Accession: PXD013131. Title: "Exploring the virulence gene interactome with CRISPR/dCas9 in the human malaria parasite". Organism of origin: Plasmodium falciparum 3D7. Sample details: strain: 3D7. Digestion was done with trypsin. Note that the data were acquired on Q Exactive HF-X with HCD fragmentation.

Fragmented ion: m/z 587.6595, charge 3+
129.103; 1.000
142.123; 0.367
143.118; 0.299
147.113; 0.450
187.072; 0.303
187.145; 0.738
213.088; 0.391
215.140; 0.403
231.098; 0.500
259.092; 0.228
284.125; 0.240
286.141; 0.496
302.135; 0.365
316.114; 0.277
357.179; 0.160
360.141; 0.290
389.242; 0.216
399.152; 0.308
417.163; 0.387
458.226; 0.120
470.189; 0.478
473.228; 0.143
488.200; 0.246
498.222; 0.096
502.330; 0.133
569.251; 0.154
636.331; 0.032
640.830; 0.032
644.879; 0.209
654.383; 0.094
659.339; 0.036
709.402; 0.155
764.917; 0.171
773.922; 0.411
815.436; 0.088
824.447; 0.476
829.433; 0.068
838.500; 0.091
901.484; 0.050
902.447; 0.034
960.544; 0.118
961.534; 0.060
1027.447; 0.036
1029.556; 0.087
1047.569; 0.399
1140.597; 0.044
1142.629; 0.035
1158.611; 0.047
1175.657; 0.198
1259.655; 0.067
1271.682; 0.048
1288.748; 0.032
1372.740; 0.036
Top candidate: LTEEIKSSENKILEK
Reliability: 99%
Error: -0.0 ppm
Intensity explained: 49%
Cleavages seen: 10 of 14
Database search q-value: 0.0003
Protein: Merozoite surface protein 1 (MSP1, Q8I0U8)
Taxon: Plasmodium falciparum
Residues whose order the peaks leave open: S8-K11, L13-E14
Peak identities: y1-H2O+ (129.103) | y1+ (147.113) | a2+ (187.145) | b2+ (215.140) | int TEE (360.141) | y3+ (389.242) | b4+ (473.228) | y4+ (502.330) | y11++ (644.879) | y12++ (709.402) | y13-H2O++ (764.917) | y13++ (773.922) | y14-H2O++ (815.436) | y14++ (824.447) | y8+ (960.544) | y9-H2O+ (1029.556) | y9+ (1047.569) | y10+ (1175.657) | b11+ (1259.655) | y11+ (1288.748) | b12+ (1372.740)